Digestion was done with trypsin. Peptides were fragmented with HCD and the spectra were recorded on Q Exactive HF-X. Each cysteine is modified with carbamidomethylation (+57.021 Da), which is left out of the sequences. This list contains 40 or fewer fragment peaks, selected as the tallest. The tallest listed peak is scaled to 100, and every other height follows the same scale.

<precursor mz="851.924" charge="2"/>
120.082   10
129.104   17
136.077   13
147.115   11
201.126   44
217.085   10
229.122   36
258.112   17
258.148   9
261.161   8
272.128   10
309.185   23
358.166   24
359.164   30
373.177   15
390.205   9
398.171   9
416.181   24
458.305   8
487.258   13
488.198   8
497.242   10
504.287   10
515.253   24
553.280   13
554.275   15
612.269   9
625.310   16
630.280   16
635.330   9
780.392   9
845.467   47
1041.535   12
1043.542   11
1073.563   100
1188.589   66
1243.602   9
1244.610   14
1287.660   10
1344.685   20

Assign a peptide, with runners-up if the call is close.
AADTGVDPMPLMQASAK (high)

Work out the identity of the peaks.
{"y1-H2O": 129.104, "y1": 147.115, "y2-NH3": 201.126, "internal-DT": 217.085, "b3": 258.112, "internal-TGV": 258.148, "internal-GVD": 272.128, "b4": 359.164, "internal-DTGV": 373.177, "b5-H2O": 398.171, "b5": 416.181, "y5-NH3": 487.258, "b6-H2O": 497.242, "y5": 504.287, "b6": 515.253, "b7-H2O": 612.269, "b7": 630.280, "y6": 635.330, "y8": 845.467, "y10": 1073.563, "y11": 1188.589, "y12": 1287.660, "y13": 1344.685}

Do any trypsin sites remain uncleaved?
Missed cleavages: none.

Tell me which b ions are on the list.
b3, b4, b5, b6 and b7.